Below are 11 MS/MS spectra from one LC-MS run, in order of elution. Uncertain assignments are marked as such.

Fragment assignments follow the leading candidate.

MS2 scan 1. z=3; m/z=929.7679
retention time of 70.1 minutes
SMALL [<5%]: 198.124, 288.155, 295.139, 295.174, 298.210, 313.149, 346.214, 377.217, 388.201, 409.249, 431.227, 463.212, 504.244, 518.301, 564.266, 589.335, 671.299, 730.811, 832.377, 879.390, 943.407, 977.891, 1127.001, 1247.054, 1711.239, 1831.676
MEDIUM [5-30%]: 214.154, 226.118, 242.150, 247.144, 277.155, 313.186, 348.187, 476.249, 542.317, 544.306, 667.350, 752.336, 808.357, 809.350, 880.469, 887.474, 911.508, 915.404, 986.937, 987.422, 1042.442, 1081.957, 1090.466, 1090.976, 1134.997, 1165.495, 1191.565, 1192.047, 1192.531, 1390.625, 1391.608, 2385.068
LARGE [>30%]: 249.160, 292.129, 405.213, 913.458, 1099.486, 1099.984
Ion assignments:
ion	m/z
y6	564.27
y19^2+	1099.49
y20^2+ +A	1135.00
y21^2+ +L	1191.57
b3 +FEK	405.21
b4 +L	518.30
b5 +A	589.34
b5^2+	295.17
y3-NH3	288.16
y19-H2O^2+	1090.47
y19-NH3^2+	1090.98
y22-NH3^2+	1247.05
a3	377.22
y19^2+ isotope	1099.98
Peptide: FEKLAEEFREDC(+57.02)EFHVGVGDSSAK as its M+1 isotope 0.60
Neutral mass: 2786.282 Da (M+1 peak)

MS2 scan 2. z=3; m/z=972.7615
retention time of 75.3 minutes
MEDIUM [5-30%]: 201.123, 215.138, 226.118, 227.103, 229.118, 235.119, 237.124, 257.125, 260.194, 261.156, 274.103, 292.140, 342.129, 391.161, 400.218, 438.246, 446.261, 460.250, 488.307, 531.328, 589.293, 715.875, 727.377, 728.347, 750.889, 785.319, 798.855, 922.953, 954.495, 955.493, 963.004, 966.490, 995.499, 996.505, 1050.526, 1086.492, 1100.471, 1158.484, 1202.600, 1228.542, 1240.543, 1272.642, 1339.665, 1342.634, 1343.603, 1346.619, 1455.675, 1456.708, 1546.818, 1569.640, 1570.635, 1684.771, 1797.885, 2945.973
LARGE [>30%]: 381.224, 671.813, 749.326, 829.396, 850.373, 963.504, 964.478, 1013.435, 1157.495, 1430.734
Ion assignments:
ion	m/z
y2 +NK	261.16
y4 +AQ	460.25
y5 +E	589.29
y6 +C(+57.02)	749.33
y7 +T	850.37
y8 +Y	1013.44
y9 +S	1100.47
y10 +G	1157.50
y11 +A	1228.54
y14 +PED	1569.64
y14^2+	785.32
b3 +GDT	274.10
b12	1346.62
internal PED	342.13
y14 isotope	1570.64
Peptide: GDTYTLNIHTTEPEDAGSYTC(+57.02)EAQNK as its M+1 isotope 0.90
Neutral mass: 2915.263 Da (M+1 peak)
Order not fixed by the main ion series: G1-T3, Y4-E12, P13-D15, A23-Q24, N25-K26

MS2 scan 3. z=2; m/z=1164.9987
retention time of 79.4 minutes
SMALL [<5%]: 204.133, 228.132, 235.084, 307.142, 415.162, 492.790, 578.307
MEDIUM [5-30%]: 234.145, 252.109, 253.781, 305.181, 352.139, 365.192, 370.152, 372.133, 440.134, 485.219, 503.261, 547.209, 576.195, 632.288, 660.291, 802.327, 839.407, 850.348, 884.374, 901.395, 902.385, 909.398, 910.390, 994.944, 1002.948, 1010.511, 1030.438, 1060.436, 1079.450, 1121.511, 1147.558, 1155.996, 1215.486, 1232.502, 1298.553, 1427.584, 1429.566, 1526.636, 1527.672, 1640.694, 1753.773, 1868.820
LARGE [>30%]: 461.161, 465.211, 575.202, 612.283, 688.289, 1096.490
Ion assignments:
ion	m/z
y2 +SK	234.15
y3 +A	305.18
y4 +C(+57.02)	465.21
y5 +F	612.28
y7 +NI	839.41
y9 +PC(+57.02)	1096.49
y11 +SD	1298.55
y12 +E	1427.58
y13 +V	1526.64
y14 +N	1640.69
y15 +I	1753.77
y17^2+ +HN	1002.95
b3 +YC(+57.02)H	461.16
b4 +N	575.20
b5 +I	688.29
b6 +N	802.33
b7 +V	901.40
b8 +E	1030.44
b10 +SD	1232.50
y9-NH3	1079.45
b7-NH3	884.37
b10-NH3	1215.49
b14-NH3^2+	850.35
a4	547.21
a5	660.29
precursor-NH3^2+	1156.00
internal NI	228.13
internal HN	252.11
internal HNI	365.19
internal PC(+57.02)N	372.13
internal PC(+57.02)NI	485.22
internal PC(+57.02)NIF	632.29
Peptide: YC(+57.02)HNINVESDPC(+57.02)NIFC(+57.02)ASK as its M+1 isotope 0.99
Neutral mass: 2327.983 Da (M+1 peak)
Order not fixed by the main ion series: Y1-C2, S9-D10, P11-C12, N13-I14, S18-K19

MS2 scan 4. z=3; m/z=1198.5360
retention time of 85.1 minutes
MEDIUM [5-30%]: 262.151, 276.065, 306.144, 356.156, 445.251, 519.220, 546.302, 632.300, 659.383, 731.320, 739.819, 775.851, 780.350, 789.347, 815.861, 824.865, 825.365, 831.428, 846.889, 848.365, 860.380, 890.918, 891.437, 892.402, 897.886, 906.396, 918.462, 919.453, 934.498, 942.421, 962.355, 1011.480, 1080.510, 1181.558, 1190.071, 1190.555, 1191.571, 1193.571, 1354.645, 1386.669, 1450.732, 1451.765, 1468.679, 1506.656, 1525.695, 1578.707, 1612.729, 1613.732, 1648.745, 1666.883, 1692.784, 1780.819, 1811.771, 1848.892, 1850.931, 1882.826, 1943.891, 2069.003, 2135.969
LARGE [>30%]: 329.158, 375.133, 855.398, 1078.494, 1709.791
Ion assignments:
ion	m/z
y4	445.25
y5 +T	546.30
y6 +I	659.38
y8 +GD	831.43
y9 +S	918.46
y10 +C(+57.02)	1078.49
y11 +I	1191.57
y12 +Y	1354.65
y13 +N	1468.68
y14 +G	1525.70
y15 +S	1612.73
y16 +P	1709.79
y16^2+	855.40
y17 +A	1780.82
y17^2+	890.92
y18 +Y	1943.89
b2 +C(+57.02)D	276.07
b3 +V	375.13
b8	962.36
b13	1506.66
b14^2+ +A	789.35
b15 +A	1648.75
b15^2+	824.87
b16 +Y	1811.77
b16^2+	906.40
b17 +A	1882.83
y16-NH3^2+	846.89
b14-H2O^2+	780.35
b15-H2O^2+	815.86
b16-NH3^2+	897.89
internal AAY	306.14
internal PSGN	356.16
internal PSGNY	519.22
internal PSGNYI	632.30
b15^2+ isotope	825.37
y15 isotope	1613.73
Peptide: C(+57.02)DVYTDHAKDTTVAAYAPSGNYIC(+57.02)SGDITGNVR as its M+2 isotope 0.90
Neutral mass: 3592.586 Da (M+2 peak)
Order not fixed by the main ion series: C1-D2, Y4-A8, K9-V13, G26-D27, G30-R33

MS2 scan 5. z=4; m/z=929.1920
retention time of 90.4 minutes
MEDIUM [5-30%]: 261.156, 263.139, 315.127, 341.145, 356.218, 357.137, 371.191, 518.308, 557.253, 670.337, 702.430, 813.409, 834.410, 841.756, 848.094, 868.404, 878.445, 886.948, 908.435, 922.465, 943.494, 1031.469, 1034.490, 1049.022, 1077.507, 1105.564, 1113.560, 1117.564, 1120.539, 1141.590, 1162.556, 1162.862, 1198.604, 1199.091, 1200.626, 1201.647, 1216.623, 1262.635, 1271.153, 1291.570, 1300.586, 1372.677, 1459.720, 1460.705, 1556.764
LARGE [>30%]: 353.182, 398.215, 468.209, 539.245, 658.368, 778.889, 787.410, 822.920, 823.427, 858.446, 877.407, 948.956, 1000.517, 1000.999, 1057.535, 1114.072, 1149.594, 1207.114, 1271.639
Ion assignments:
ion	m/z
y2 +NK	261.16
y3 +H	398.22
y5 +FL	658.37
y6 +E	787.41
y6^3+	263.14
y7 +A	858.45
y9 +AA	1000.52
y11 +SL	1200.63
y13 +GD	1372.68
y14 +S	1459.72
y15 +P	1556.76
y15^2+	778.89
y18^2+ +PDQ	948.96
b3 +LLE	356.22
b15^2+	908.44
y16-NH3^2+	834.41
b23-NH3^2+	1291.57
internal PDQ	341.15
internal LEQ-H2O	353.18
internal PSGD	357.14
internal LEQ	371.19
internal PSGDSL	557.25
Peptide: LLEQETAWTHGKEEYPDQPSGDSLAAAEFLHNK as its M+2 isotope 0.70; alternatively LLEQ(+0.98)ETAWTHGKEEYPDQPSGDSLAAAEFLHNK as its M+1 isotope 0.15
The extra dalton could be deamidation or an isotope peak.
Neutral mass: 3712.739 Da (M+2 peak)

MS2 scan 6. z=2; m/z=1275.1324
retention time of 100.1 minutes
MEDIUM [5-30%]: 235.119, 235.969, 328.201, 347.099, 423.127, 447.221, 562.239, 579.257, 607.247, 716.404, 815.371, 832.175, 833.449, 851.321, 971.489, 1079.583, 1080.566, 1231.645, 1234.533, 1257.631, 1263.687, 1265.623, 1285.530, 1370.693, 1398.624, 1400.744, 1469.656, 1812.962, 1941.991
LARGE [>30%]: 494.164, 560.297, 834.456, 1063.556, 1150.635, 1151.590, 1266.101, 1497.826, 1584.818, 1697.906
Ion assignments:
ion	m/z
y5	560.30
y6 +R	716.40
y9 +SYL	1079.58
y10 +A	1150.64
y11 +L	1263.69
y12 +H	1400.74
y13 +P	1497.83
y14 +S	1584.82
y15 +I	1697.91
y16 +D	1812.96
y17 +E	1941.99
y17^2+	971.49
y19^2+ +AL	1063.56
b3 +FC(+57.02)D	423.13
b4 +A	494.16
b5 +L	607.25
b7 +ED	851.32
b11	1285.53
b12 +L	1398.62
b13 +A	1469.66
precursor-H2O^2+	1265.62
precursor-NH3^2+	1266.10
internal C(+57.02)DA	347.10
Peptide: FC(+57.02)DALEDISPHLASYLRPSQTK as its M+1 isotope 0.99
Neutral mass: 2548.250 Da (M+1 peak)
Order not fixed by the main ion series: F1-D3, S14-L16, P18-K22

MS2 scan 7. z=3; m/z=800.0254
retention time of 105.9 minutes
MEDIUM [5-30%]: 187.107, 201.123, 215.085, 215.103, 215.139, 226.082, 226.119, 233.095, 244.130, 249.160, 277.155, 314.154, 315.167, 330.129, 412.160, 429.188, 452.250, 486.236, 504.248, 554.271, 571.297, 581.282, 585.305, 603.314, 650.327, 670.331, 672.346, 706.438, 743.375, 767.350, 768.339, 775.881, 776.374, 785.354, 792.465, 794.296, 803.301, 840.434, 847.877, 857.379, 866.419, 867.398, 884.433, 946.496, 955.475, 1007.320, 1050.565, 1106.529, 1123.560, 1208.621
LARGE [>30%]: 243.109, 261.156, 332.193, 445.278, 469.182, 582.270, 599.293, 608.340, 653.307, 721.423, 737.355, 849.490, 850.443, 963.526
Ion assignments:
ion	m/z
y2 +NK	261.16
y3 +A	332.19
y4 +L	445.28
y5 +Y	608.34
y6 +L	721.42
y7 +A	792.47
y8 +G	849.49
y9 +N	963.53
y10 +C(+57.02)	1123.56
b2 +QN	243.11
b3 +W	429.19
b5 +GI	599.29
b6 +A	670.33
b7 +D	785.35
b8 +V	884.43
y2-NH3	244.13
y3-NH3	315.17
y9-NH3	946.50
y10-NH3	1106.53
b2-NH3	226.08
b3-NH3	412.16
b4-NH3	469.18
b5-H2O	581.28
b5-NH3	582.27
b6-NH3	653.31
b7-H2O	767.35
b7-NH3	768.34
b8-H2O	866.42
b8-NH3	867.40
a5	571.30
internal DV-CO	187.11
internal DV	215.10
internal LY-CO	249.16
internal LY	277.16
internal DVD	330.13
Peptide: QNWGIADVDDC(+57.02)C(+57.02)NGALYLANK as its M+1 isotope 0.99
Neutral mass: 2397.054 Da (M+1 peak)
Order not fixed by the main ion series: Q1-N2, G4-I5, D9-C11, N20-K21

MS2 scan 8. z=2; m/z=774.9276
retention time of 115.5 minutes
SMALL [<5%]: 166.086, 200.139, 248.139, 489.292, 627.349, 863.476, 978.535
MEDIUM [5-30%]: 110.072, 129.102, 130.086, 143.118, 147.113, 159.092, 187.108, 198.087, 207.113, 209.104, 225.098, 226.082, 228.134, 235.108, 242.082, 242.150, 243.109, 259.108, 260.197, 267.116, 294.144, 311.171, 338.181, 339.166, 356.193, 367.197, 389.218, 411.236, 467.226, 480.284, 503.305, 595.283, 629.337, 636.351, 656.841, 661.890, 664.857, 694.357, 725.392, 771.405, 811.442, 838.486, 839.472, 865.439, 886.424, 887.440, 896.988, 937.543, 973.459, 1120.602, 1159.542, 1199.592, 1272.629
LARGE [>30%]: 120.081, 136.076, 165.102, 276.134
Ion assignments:
ion	m/z
y4	411.24
y7 +NSI	725.39
y8 +I	838.49
y9 +V	937.54
b2 +QN	243.11
b3 +I	356.19
b2-H2O	225.10
b2-NH3	226.08
b3-H2O	338.18
b3-NH3	339.17
b4-NH3	467.23
b5-NH3	595.28
b6-NH3	694.36
b10-H2O	1120.60
b11-H2O^2+	629.34
b12-H2O^2+	664.86
immonium H	110.07
Peptide: QNIQQVINSIHALA 0.90
Neutral mass: 1547.841 Da
Order not fixed by the main ion series: Q1-N2, N8-I10, H11-A14

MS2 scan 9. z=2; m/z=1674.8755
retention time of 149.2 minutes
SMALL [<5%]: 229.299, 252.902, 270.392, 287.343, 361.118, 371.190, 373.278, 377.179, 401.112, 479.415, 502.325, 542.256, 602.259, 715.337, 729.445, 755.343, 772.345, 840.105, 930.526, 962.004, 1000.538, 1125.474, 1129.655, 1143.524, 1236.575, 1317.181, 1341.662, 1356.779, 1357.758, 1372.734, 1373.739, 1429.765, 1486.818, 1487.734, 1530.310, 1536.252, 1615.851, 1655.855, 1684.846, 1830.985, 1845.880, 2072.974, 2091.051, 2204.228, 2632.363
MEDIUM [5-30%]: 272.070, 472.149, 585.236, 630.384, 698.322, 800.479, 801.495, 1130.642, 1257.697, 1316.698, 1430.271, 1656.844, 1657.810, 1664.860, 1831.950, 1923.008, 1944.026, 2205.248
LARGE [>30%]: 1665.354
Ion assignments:
ion	m/z
y3 +LIK	373.28
y4 +E	502.33
y5 +Q	630.38
y6 +V	729.45
y7 +A	800.48
y10 +TVE	1129.66
y12 +GA	1257.70
y13 +V	1356.78
y24	2632.36
y24^2+	1316.70
y26^2+ +LL	1429.77
b5	602.26
b6 +L	715.34
b27^2+	1487.73
b2-NH3	272.07
b3-NH3	401.11
b4-NH3	472.15
b5-NH3	585.24
b6-NH3	698.32
b7-NH3	755.34
b18-NH3	2072.97
precursor-H2O^2+	1664.86
precursor-NH3^2+	1665.35
internal C(+57.02)EA	361.12
internal QEL	371.19
y26^2+ isotope	1430.27
Peptide: QC(+57.02)EALLGQQ(+0.98)DLFLSKEEVGATVEAVQELIK as its M+2 isotope 0.40; alternatively QC(+57.02)EALLGQ(+0.98)QDLFLSKEEVGATVEAVQELIK as its M+2 isotope 0.30; alternatively QC(+57.02)EALLGQQDLFLSKEEVGATVEAVQELIK as its M+3 isotope 0.20
The extra dalton could be deamidation or an isotope peak.
Neutral mass: 3347.736 Da (M+2 peak)

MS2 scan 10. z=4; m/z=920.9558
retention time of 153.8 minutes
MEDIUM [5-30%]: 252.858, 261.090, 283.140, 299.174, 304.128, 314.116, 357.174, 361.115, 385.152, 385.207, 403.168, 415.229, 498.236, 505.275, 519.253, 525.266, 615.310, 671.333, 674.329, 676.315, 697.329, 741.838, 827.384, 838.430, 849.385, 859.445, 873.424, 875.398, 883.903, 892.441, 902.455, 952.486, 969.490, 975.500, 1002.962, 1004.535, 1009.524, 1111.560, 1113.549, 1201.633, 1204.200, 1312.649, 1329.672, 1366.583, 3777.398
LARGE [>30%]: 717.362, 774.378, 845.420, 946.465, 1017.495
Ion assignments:
ion	m/z
y4	505.28
y6 +PD	717.36
y7 +G	774.38
y8 +A	845.42
y9 +T	946.47
y10 +A	1017.50
y12 +AI	1201.63
y13 +Q	1329.67
b2 +EM	261.09
b4 +AA	403.17
b8	875.40
b12^2+	676.32
b13^2+ +M	741.84
b16^2+ +VNA	883.90
y11-NH3	1113.55
y13-NH3	1312.65
y18-NH3^2+	892.44
b3-H2O	314.12
b4-H2O	385.15
b5-H2O	498.24
a3	304.13
internal NAI	299.17
internal AAIE	385.21
Peptide: EMAAIETEKFSNMVNAIGAETIQAIATAGPDMQVK as its M+1 isotope 0.90
Neutral mass: 3679.794 Da (M+1 peak)
Order not fixed by the main ion series: E1-M2, I5-E8, K9-N12, V14-A16, I17-I22, A24-I25, P30-D31, M32-K35

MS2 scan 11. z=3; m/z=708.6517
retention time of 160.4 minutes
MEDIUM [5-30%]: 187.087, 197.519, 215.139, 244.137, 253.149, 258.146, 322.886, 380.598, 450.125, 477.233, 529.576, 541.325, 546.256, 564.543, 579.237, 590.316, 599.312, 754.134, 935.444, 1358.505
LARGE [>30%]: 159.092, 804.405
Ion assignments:
ion	m/z
y5	477.23
y6 +L	590.32
y8 +DV	804.41
y9 +M	935.44
y2-H2O	258.15
y4-NH3^2+	187.09
internal TI	215.14
immonium W	159.09
Peptide: EGGWDTIQDWMDVLSGGEK as its M+1 isotope 0.60
Neutral mass: 2122.933 Da (M+1 peak)

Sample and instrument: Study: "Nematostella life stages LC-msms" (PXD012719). The biological material was derived from Nematostella vectensis. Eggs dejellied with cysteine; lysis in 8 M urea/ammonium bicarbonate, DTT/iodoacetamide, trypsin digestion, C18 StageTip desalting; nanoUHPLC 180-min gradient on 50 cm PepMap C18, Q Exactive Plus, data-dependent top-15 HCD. Enzyme: trypsin. Precursor fragmentation: HCD.